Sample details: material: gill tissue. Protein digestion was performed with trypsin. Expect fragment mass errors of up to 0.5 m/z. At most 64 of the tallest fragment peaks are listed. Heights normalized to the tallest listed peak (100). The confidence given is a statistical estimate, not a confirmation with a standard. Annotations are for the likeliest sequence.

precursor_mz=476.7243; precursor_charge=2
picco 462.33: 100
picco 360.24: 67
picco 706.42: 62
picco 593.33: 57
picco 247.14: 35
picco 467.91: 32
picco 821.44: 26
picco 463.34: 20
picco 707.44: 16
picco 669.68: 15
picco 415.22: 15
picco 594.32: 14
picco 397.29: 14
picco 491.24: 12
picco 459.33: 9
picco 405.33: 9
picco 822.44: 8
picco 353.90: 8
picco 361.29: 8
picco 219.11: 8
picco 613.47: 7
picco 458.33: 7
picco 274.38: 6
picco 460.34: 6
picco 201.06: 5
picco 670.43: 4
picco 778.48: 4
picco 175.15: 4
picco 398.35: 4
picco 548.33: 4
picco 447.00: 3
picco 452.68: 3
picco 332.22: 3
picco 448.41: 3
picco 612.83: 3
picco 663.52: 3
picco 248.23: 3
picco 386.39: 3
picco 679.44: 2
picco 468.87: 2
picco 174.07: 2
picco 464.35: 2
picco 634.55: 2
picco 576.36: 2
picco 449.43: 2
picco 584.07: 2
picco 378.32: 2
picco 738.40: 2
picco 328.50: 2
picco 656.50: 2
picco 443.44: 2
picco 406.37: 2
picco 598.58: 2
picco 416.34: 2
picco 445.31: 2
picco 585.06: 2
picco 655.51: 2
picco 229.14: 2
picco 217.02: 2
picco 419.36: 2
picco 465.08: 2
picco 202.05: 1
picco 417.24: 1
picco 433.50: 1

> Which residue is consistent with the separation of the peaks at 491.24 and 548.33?
Observed 57.09, residue mass 57.02, matched to glycine (G).

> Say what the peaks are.
175.15 y1 | 219.11 a2 | 247.14 b2 | 274.38 y2 | 332.22 a3 | 353.90 y6++ | 360.24 b3 | 361.29 b3 isotope | 405.33 y3 | 406.37 y3 isotope | 462.33 y4 | 463.34 y4 isotope | 467.91 precursor-H2O++ | 491.24 b4 | 548.33 b5 | 576.36 y5-NH3 | 593.33 y5 | 594.32 y5 isotope | 679.44 b6 | 706.42 y6 | 707.44 y6 isotope | 778.48 b7 | 821.44 y7 | 822.44 y7 isotope

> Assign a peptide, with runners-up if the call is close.
MDLMGMVR
Confidence in the match: confident
Lower-ranked matches: none

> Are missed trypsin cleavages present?
No, none.